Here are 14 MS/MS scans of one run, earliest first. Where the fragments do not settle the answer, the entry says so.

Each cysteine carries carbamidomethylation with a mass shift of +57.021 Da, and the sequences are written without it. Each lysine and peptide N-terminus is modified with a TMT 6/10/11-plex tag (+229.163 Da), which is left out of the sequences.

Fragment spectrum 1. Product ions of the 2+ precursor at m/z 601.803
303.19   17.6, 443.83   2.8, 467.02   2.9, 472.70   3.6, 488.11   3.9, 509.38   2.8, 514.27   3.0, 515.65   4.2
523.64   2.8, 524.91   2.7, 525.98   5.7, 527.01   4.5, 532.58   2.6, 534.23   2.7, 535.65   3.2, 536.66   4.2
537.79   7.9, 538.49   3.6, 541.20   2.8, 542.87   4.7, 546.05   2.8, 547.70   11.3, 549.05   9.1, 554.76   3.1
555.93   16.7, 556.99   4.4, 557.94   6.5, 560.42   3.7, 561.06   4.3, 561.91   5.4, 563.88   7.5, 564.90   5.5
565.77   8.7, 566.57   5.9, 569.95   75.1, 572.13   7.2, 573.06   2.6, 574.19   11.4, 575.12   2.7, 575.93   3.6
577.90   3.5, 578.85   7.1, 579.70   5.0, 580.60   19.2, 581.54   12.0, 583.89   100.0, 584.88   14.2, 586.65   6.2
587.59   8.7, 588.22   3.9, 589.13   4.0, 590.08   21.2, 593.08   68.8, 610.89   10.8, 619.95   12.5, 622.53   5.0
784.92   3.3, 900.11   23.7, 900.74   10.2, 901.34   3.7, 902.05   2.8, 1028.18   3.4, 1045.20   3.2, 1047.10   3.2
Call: AGTYYDGAR [fairly high, 90%]
Bonds covered: 2 of 8
Protein: Signal peptide, CUB and EGF-like domain-containing protein 2 (SCUBE2, Q9NQ36)
Interpreted peaks:
| m/z | ion |
|---|---|
| 303.19 | y3 |
| 593.08 | precursor-18(2+) |
| 622.53 | b4 |
| 900.74 | b6 |

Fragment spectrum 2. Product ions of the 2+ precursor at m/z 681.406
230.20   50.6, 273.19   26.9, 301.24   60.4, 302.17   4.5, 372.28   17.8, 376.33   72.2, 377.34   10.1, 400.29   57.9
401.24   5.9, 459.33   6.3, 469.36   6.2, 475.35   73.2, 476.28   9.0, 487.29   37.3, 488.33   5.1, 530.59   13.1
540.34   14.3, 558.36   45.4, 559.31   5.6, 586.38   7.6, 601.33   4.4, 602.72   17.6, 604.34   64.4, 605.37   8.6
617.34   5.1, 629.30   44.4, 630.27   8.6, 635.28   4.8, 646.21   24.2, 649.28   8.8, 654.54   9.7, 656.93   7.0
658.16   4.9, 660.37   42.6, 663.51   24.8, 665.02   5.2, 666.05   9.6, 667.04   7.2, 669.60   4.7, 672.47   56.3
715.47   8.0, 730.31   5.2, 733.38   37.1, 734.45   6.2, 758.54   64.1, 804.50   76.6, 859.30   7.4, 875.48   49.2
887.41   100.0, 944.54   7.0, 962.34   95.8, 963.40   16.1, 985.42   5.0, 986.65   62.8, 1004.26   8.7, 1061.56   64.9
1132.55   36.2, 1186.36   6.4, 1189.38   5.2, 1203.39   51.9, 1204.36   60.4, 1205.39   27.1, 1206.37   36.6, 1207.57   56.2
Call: AVSAAEEVK [high, 99%]
Bonds covered: 8 of 8
Protein: Transport and Golgi organization protein 1 homolog (MIA3, Q5JRA6)
Interpreted peaks:
| m/z | ion |
|---|---|
| 273.19 | a1 |
| 301.24 | b1 |
| 372.28 | a2 |
| 376.33 | y1 |
| 377.34 | y1 iso1 |
| 400.29 | b2 |
| 401.24 | b2 iso1 |
| 459.33 | a3 |
| 469.36 | b3-18 |
| 475.35 | y2 |
| 476.28 | y2 iso1 |
| 487.29 | b3 |
| 488.33 | b3 iso1 |
| 540.34 | b4-18 |
| 558.36 | b4 |
| 559.31 | b4 iso1 |
| 586.38 | y3-18 |
| 601.33 | a5 |
| 604.34 | y3 |
| 605.37 | y3 iso1 |
| 629.30 | b5 |
| 630.27 | b5 iso1 |
| 672.47 | precursor-18(2+) |
| 715.47 | y4-18 |
| 733.38 | y4 |
| 734.45 | y4 iso1 |
| 758.54 | b6 |
| 804.50 | y5 |
| 875.48 | y6 |
| 887.41 | b7 |
| 944.54 | y7-18 |
| 962.34 | y7 |
| 963.40 | y7 iso1 |
| 986.65 | b8 |
| 1061.56 | y8 |

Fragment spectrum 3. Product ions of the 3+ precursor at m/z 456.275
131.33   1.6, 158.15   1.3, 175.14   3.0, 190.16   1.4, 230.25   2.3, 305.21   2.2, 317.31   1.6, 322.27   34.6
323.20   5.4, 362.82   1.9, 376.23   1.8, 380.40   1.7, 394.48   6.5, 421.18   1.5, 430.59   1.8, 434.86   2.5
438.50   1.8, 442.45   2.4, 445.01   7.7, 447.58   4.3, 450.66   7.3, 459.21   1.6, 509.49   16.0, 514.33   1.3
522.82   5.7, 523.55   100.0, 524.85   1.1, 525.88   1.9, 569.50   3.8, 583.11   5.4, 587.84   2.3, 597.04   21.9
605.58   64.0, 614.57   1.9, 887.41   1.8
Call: SLKEEFR [high, 99%]
Bonds covered: 3 of 6
Protein: ERO1-like protein beta (ERO1B, Q86YB8)
Interpreted peaks:
| m/z | ion |
|---|---|
| 175.14 | y1 |
| 305.21 | y2-17 |
| 322.27 | y2 |
| 394.48 | b3(2+) |
| 523.55 | b5(2+) |
| 587.84 | b6-18(2+) |
| 597.04 | b6(2+) |

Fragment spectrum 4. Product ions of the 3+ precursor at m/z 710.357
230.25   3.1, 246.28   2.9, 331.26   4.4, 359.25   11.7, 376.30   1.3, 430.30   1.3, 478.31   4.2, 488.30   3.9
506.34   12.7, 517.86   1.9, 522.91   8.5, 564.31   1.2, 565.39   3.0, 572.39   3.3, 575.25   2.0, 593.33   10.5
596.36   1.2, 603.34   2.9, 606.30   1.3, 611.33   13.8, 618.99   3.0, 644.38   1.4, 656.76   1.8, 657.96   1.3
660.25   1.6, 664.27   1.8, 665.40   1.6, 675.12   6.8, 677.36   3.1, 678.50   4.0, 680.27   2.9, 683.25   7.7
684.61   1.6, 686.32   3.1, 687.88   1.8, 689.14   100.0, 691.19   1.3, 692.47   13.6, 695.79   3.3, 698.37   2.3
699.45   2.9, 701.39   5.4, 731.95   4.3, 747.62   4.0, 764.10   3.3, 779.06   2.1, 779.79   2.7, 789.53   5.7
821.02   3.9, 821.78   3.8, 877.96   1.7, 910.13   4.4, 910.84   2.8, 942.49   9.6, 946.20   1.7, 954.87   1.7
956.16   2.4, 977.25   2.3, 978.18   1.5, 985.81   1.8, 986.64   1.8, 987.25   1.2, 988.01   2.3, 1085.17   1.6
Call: NLDKDM[+15.9949]YGDDLEAR [fairly high, 90%]
Bonds covered: 5 of 13
Protein: SNW domain-containing protein 1 (SNW1, Q13573)
Interpreted peaks:
| m/z | ion |
|---|---|
| 246.28 | y2 |
| 488.30 | y4 |
| 522.91 | b5(2+) |
| 572.39 | b3 |
| 603.34 | y5 |
| 701.39 | y6-17 |
| 764.10 | b9(2+) |
| 942.49 | b12(2+) |

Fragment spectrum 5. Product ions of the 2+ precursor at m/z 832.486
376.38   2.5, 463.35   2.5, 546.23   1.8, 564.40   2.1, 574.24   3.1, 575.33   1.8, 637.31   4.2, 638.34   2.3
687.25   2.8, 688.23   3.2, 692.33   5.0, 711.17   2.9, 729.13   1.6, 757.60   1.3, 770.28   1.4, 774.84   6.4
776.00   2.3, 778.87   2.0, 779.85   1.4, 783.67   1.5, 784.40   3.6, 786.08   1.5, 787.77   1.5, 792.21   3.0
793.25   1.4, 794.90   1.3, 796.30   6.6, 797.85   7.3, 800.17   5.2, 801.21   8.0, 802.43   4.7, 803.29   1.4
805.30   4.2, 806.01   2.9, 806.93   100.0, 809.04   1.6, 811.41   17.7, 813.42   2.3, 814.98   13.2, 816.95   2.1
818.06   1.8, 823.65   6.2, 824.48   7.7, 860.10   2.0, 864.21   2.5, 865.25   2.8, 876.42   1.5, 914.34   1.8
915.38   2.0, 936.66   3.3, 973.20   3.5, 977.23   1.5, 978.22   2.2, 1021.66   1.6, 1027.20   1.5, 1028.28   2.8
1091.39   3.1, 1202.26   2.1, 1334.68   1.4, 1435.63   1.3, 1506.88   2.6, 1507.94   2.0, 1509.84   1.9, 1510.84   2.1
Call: TNELINISSSK [fairly high, 90%]
Bonds covered: 5 of 10
Protein: Golgin subfamily A member 4 (GOLGA4, Q13439)
Interpreted peaks:
| m/z | ion |
|---|---|
| 376.38 | y1 |
| 463.35 | y2 |
| 574.24 | b3 |
| 637.31 | y4 |
| 638.34 | y4 iso1 |
| 687.25 | b4 |

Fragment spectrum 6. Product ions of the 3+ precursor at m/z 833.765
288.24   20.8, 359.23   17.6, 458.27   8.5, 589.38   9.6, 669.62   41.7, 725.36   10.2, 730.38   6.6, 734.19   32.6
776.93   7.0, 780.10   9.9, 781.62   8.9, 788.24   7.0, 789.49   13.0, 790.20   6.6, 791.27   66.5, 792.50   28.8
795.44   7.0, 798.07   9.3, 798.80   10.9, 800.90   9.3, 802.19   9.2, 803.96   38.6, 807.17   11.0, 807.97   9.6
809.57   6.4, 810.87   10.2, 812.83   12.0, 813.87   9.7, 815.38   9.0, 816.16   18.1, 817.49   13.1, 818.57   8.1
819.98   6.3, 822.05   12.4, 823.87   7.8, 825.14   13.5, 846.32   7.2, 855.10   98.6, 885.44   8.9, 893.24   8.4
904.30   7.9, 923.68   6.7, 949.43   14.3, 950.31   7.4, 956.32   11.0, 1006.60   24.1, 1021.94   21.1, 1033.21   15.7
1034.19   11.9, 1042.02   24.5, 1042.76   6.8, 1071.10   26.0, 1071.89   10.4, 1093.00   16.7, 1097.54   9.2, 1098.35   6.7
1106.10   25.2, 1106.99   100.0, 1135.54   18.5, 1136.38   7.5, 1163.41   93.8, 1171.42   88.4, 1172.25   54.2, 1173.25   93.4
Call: EVMSDLEESKYQNAELR [high, 99%]
Bonds covered: 14 of 16
Protein: AMP deaminase 2 (AMPD2, Q01433)
Interpreted peaks:
| m/z | ion |
|---|---|
| 288.24 | y2 |
| 359.23 | b1 |
| 458.27 | b2 |
| 589.38 | b3 |
| 669.62 | y9(2+) |
| 730.38 | y6 |
| 734.19 | y10(2+) |
| 791.27 | b5 |
| 798.80 | y11(2+) |
| 803.96 | b10(2+) |
| 855.10 | y12(2+) |
| 885.44 | b11(2+) |
| 893.24 | y7 |
| 904.30 | b6 |
| 949.43 | b12(2+) |
| 956.32 | y14(2+) |
| 1006.60 | b13(2+) |
| 1021.94 | y15(2+) |
| 1042.02 | b14(2+) |
| 1071.10 | y16(2+) |
| 1097.54 | b15-18(2+) |
| 1106.99 | b15(2+) |
| 1163.41 | b16(2+) |

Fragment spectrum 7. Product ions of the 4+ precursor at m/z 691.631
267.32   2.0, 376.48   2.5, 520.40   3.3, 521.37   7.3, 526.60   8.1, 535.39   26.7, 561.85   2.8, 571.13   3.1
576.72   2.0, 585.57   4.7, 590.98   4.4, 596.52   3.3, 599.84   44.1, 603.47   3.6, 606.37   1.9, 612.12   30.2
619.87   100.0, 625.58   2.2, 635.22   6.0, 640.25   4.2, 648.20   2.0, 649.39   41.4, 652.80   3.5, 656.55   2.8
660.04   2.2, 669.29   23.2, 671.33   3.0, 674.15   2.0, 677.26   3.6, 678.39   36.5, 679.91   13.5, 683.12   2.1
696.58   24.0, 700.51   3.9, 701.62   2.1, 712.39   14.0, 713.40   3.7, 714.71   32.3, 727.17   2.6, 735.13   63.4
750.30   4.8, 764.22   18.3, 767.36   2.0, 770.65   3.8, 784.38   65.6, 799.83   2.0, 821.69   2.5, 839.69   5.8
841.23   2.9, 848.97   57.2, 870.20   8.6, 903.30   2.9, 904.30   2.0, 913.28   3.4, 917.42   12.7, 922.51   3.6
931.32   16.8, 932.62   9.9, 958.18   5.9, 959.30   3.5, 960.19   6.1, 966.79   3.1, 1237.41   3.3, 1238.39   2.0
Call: GLYDGPVHEVMVPAKPGSGAPAR [high, 99%]
Bonds covered: 6 of 22
Protein: Dihydropyrimidinase-related protein 4 (DPYSL4, O14531)
Interpreted peaks:
| m/z | ion |
|---|---|
| 535.39 | y9(2+) or a3 |
| 612.12 | y16(3+) |
| 669.29 | y12(2+) |
| 678.39 | b4 |
| 712.39 | y8 |
| 713.40 | y8 iso1 |
| 714.71 | b11(2+) |
| 764.22 | b12(2+) |
| 784.38 | y14(2+) or b19(3+) |
| 848.97 | y15(2+) |
| 917.42 | y16(2+) |
| 931.32 | b7 |

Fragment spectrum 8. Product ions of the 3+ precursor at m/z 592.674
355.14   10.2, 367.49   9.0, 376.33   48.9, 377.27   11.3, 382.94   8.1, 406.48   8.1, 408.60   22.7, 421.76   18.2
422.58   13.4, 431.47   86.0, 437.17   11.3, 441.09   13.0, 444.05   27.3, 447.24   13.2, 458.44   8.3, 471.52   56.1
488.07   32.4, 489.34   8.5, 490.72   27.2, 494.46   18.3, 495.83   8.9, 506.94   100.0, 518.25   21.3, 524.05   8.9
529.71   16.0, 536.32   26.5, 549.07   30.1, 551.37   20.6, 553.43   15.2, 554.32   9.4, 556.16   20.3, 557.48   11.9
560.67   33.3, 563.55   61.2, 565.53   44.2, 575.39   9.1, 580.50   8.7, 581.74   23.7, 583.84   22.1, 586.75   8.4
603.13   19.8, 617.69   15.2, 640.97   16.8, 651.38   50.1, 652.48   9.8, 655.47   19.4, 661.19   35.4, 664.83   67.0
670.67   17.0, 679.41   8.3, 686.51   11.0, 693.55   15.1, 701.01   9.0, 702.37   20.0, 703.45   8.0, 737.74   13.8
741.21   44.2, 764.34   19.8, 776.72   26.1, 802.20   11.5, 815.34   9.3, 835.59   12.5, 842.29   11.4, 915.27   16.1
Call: NLGTVGAVALDCK [fairly high, 90%]
Bonds covered: 6 of 12
Protein: Isoaspartyl peptidase/L-asparaginase (ASRGL1, Q7L266)
Interpreted peaks:
| m/z | ion |
|---|---|
| 376.33 | y1 |
| 377.27 | y1 iso1 |
| 421.76 | b7(2+) |
| 471.52 | b8(2+) |
| 506.94 | b9(2+) |
| 536.32 | y2 |
| 563.55 | b10(2+) |
| 651.38 | y3 |
| 652.48 | y3 iso1 |
| 701.01 | b12(2+) |
| 764.34 | y4 |
| 835.59 | y5 |

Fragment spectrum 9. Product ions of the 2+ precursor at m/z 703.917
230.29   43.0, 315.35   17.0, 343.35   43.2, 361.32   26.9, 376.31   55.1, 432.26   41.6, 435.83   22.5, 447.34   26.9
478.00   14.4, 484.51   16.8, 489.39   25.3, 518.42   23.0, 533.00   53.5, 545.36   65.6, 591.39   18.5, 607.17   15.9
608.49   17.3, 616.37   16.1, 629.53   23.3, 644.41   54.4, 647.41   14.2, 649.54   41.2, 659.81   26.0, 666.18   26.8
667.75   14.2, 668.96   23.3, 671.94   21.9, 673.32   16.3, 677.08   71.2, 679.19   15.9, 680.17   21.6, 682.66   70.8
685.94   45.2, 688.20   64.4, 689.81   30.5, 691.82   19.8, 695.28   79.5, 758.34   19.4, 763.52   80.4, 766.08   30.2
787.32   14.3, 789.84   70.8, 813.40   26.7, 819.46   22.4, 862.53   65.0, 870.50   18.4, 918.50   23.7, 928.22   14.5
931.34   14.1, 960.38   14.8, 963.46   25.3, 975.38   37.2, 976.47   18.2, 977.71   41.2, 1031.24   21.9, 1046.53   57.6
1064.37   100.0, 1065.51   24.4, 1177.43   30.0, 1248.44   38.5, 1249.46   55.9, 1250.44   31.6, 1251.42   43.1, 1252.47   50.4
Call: MALVNCLK [high, 99%]
Bonds covered: 7 of 7
Protein: Serine-protein kinase ATM (ATM, Q13315)
Interpreted peaks:
| m/z | ion |
|---|---|
| 361.32 | b1 |
| 376.31 | y1 |
| 432.26 | b2 |
| 489.39 | y2 |
| 545.36 | b3 |
| 644.41 | b4 |
| 649.54 | y3 |
| 695.28 | precursor-18(2+) |
| 758.34 | b5 |
| 763.52 | y4 |
| 862.53 | y5 |
| 918.50 | b6 |
| 1046.53 | y7 |

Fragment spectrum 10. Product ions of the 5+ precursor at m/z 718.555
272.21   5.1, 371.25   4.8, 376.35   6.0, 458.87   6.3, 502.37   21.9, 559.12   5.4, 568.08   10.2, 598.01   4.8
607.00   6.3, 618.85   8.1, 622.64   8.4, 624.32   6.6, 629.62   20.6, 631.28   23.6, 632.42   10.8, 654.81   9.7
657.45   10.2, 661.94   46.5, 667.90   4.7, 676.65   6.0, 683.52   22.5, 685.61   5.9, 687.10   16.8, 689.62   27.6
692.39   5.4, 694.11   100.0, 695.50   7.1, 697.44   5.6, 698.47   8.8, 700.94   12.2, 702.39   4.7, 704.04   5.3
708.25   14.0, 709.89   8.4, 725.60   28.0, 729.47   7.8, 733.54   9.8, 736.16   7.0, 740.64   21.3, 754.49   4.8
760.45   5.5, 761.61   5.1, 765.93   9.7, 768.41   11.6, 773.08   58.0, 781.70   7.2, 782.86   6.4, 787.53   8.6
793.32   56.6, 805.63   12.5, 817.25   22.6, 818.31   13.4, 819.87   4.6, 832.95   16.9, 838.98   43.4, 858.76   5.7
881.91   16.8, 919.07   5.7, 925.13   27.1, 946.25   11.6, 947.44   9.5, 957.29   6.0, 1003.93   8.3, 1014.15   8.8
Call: AKEEMSLSDLNSQDRVDHEEWEMVPR [high, 99%]
Bonds covered: 15 of 25
Protein: Starch-binding domain-containing protein 1 (STBD1, O95210)
Interpreted peaks:
| m/z | ion |
|---|---|
| 272.21 | y2 |
| 371.25 | y3 |
| 458.87 | b4(2+) |
| 502.37 | y4 |
| 568.08 | b6(2+) |
| 624.32 | b7(2+) |
| 631.28 | y5 |
| 632.42 | y5 iso1 |
| 667.90 | b8(2+) |
| 725.60 | b9(2+) |
| 787.53 | b3 |
| 793.32 | b17(3+) |
| 817.25 | y6 |
| 818.31 | y6 iso1 |
| 838.98 | b11(2+) or b18(3+) |
| 881.91 | b19(3+) |
| 946.25 | y7 |
| 1003.93 | b14(2+) |
| 1014.15 | y16(2+) |

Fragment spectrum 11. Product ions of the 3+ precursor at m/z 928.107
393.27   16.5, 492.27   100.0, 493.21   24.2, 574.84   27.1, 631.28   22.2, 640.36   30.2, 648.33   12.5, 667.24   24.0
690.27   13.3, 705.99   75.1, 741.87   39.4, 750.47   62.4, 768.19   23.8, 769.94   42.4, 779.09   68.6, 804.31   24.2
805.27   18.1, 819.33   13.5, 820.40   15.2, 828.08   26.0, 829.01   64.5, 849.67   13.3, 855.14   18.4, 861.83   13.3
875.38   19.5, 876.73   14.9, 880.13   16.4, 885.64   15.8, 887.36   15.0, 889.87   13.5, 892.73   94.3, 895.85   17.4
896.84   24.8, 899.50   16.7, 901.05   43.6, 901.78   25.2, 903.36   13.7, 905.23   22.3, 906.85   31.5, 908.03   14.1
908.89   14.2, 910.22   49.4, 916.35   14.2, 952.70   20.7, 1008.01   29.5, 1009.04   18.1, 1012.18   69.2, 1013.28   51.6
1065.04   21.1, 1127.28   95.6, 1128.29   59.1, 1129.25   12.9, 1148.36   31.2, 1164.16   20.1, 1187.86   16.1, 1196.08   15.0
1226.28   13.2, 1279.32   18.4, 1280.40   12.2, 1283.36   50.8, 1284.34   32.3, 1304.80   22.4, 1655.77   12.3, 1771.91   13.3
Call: YVPGSASM[+15.9949]GTTMAGVDPFTGNSAYR [low, 60%] or YVPGSASMGTTM[+15.9949]AGVDPFTGNSAYR [very low, 30%]
The fragments leave the site open.
Protein: Phospholipase A-2-activating protein (PLAA, Q9Y263)
Interpreted peaks for the leading candidate:
| m/z | ion |
|---|---|
| 492.27 | b2 |
| 493.21 | b2 iso1 |
| 667.24 | y6 |
| 750.47 | b13(2+) |
| 768.19 | y7 |
| 769.94 | b14-18(2+) |
| 779.09 | b14(2+) |
| 804.31 | b6 |
| 819.33 | b15-18(2+) |
| 828.08 | b15(2+) |
| 876.73 | b16-18(2+) |
| 885.64 | b16(2+) |
| 1008.01 | b18(2+) |
| 1012.18 | y9 |
| 1013.28 | y9 iso1 |
| 1127.28 | y10 |
| 1128.29 | y10 iso1 |
| 1187.86 | b22(2+) |
| 1226.28 | y11 |
| 1279.32 | b11-18 |
| 1280.40 | b11-18 iso1 |
| 1283.36 | y12 |
| 1284.34 | y12 iso1 |
| 1304.80 | b24(2+) |
| 1655.77 | b15 |

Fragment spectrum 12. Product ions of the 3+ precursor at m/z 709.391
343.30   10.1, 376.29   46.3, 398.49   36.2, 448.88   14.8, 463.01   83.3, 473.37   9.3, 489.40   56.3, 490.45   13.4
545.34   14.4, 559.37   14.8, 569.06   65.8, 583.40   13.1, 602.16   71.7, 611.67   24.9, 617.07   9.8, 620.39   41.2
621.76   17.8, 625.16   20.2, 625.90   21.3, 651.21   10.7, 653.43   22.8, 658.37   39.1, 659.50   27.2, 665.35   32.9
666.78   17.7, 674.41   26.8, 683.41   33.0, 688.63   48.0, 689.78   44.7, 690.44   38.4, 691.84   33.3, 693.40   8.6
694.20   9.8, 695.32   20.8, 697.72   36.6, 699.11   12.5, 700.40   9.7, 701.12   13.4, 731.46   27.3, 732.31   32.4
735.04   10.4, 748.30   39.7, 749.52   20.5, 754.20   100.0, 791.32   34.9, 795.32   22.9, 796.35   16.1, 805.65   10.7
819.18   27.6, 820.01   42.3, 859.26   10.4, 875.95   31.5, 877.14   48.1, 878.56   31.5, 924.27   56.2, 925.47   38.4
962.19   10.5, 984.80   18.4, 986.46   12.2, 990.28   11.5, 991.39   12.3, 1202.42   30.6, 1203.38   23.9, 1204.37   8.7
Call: TEVVHEPDIEQMLK [high, 99%]
Bonds covered: 10 of 13
Protein: Stonin-1 (STON1, Q9Y6Q2)
Interpreted peaks:
| m/z | ion |
|---|---|
| 376.29 | y1 |
| 398.49 | b5(2+) |
| 463.01 | b6(2+) |
| 489.40 | y2 |
| 490.45 | y2 iso1 |
| 559.37 | b3 |
| 569.06 | b8(2+) |
| 602.16 | y8(2+) |
| 620.39 | y3 |
| 625.16 | b9(2+) |
| 658.37 | b4 |
| 666.78 | y9(2+) |
| 731.46 | y4-17 |
| 735.04 | y10(2+) |
| 748.30 | y4 |
| 754.20 | b11(2+) |
| 795.32 | b5 |
| 875.95 | b13(2+) |

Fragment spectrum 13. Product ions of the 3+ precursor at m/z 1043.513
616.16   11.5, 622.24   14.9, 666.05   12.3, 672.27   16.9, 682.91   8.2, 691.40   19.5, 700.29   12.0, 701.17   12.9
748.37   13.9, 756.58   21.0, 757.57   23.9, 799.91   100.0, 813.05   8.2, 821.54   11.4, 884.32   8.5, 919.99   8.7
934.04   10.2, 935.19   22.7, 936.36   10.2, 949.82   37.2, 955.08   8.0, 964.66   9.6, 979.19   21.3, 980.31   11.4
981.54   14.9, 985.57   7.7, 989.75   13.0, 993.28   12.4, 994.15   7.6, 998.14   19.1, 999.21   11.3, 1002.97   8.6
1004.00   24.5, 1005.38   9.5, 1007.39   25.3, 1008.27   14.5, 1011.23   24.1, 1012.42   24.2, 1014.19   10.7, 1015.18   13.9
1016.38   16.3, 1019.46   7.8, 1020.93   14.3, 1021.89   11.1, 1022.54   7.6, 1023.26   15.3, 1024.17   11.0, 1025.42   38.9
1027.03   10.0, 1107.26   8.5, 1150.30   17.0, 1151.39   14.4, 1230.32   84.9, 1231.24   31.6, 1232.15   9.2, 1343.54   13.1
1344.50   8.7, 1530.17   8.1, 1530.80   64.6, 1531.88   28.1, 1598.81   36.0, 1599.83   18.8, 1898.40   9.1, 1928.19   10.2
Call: DCPVSNINNSSIPSALPEPMTASEAAAR [low, 60%]
Interpreted peaks:
| m/z | ion |
|---|---|
| 672.27 | y13(2+) |
| 701.17 | b4 |
| 799.91 | y16(2+) |
| 884.32 | b6-18 or b15-18(2+) |
| 949.82 | b16(2+) |
| 1230.32 | y12 |
| 1231.24 | y12 iso1 |
| 1343.54 | y13 |
| 1344.50 | y13 iso1 |
| 1530.80 | b12 |
| 1531.88 | b12 iso1 |
| 1598.81 | y16 |
| 1599.83 | y16 iso1 |

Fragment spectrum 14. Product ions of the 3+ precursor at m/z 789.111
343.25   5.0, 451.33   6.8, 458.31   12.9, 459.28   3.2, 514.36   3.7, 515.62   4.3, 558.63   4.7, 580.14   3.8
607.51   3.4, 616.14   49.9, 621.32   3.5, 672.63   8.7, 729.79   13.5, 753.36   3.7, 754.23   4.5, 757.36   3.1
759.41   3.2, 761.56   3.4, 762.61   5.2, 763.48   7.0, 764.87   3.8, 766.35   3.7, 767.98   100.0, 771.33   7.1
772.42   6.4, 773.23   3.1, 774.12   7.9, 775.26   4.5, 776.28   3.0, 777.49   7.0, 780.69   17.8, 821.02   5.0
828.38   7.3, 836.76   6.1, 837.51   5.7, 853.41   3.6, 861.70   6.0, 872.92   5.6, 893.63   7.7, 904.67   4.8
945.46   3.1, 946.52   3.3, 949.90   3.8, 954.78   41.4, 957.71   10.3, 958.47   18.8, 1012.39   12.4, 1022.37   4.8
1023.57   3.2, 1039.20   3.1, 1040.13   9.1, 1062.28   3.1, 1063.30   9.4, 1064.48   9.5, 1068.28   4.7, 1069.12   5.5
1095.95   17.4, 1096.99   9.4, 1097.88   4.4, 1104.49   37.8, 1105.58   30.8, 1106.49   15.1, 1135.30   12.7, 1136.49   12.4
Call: LDSVNKDLNSQLEYLR [high, 99%]
Bonds covered: 9 of 15
Protein: Structural maintenance of chromosomes flexible hinge domain-containing protein 1 (SMCHD1, A6NHR9)
Interpreted peaks:
| m/z | ion |
|---|---|
| 343.25 | b1 |
| 451.33 | y3 |
| 458.31 | b2 |
| 459.28 | b2 iso1 |
| 616.14 | b7(2+) |
| 672.63 | b8(2+) |
| 729.79 | b9(2+) |
| 861.70 | y12(2+) |
| 893.63 | b12(2+) |
| 954.78 | y14(2+) |
| 958.47 | b13(2+) |
| 1012.39 | y15(2+) |
| 1095.95 | b15(2+) |

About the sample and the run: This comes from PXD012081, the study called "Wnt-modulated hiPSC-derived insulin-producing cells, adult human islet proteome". Biological source: Homo sapiens. The study tests whether modulating Wnt signalling (WNT3A, WNT4, WNT5A, WNT5B, WNT5A plus WNT5B, or the tankyrase inhibitor G007-LK) helps hiPSC-derived stage 7 insulin-producing cells mature toward adult human islets. Cells from three hiPSC lines at stages S6, S7 day 7, S7 day 14 and Wnt-modulated S7 cells, together with pooled adult human islets, were compared by TMT 11-plex global proteomics. Each LC-MS run is one basic-pH fraction of a multiplexed pool, so each run holds all conditions. Sample details: run type: fraction series; material: hiPSC-derived pancreatic endocrine cells and adult pancreatic islets (mixed in TMT pool); extract: basic pH reversed-phase peptide fraction. The peptides come from proteins digested with trypsin. Setup: Orbitrap Fusion, CID. MS2 resolution: low (0.5 m/z tolerance).